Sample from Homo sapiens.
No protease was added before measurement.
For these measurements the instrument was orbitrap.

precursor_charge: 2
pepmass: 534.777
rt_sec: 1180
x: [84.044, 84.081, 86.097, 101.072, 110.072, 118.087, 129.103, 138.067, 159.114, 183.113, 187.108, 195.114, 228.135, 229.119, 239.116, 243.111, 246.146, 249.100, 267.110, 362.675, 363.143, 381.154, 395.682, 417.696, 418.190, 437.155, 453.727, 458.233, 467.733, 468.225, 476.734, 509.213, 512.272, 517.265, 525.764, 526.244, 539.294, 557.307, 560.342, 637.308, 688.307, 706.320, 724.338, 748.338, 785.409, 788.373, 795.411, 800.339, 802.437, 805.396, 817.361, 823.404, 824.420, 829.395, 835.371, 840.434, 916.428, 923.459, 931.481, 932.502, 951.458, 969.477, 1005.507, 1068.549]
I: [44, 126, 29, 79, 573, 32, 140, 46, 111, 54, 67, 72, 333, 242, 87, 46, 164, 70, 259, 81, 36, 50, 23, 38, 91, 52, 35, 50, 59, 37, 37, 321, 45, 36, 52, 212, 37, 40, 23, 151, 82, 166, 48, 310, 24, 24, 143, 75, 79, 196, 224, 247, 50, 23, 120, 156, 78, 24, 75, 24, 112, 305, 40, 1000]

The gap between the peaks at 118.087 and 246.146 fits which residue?
For a gap of 128.059, the match is glutamine (Q), with residue mass 128.059.

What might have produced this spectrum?
HENQKSVQV
Confidence: firm

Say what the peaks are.
* 118.09 = y1
* 246.15 = y2
* 560.34 = y5
* 802.44 = y7
* 931.48 = y8
* 267.11 = b2
* 381.15 = b3
* 509.21 = b4
* 637.31 = b5
* 724.34 = b6
* 362.68 = b6²⁺
* 823.40 = b7
* 951.46 = b8
* 228.14 = y2-H2O
* 229.12 = y2-NH3
* 785.41 = y7-NH3
* 249.10 = b2-H2O
* 363.14 = b3-H2O
* 706.32 = b6-H2O
* 805.40 = b7-H2O
* 239.12 = a2
* 795.41 = a7
* 525.76 = p-H2O²⁺
* 1068.55 = p
* 159.11 = int SV-CO
* 187.11 = int SV
* 243.11 = int NQ
* 84.04 = immonium E-H2O
* 84.08 = immonium K-NH3
* 101.07 = immonium Q
* 110.07 = immonium H

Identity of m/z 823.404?
m/z 823.404 corresponds to b7, i.e. the first 7 residues (HENQKSV), charge 1+.

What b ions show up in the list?
b2, b3, b4, b5, b6, b7 and b8.